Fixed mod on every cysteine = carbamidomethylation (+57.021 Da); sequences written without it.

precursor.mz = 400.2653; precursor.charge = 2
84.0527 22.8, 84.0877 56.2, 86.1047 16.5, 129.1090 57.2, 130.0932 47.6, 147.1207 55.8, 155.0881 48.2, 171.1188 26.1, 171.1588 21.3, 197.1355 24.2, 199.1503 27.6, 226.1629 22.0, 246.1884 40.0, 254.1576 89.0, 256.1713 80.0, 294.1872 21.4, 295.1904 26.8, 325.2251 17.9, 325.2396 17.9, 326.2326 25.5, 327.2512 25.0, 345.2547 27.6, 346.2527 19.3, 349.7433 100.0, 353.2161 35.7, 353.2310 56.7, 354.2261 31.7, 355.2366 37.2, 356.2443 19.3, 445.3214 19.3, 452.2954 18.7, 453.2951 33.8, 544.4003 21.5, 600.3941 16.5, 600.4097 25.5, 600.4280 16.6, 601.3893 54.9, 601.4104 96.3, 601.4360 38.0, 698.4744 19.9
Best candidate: none found

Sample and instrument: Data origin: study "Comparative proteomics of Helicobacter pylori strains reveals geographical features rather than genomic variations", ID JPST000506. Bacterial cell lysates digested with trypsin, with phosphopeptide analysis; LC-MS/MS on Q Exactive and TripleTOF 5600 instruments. Proteins were digested with trypsin.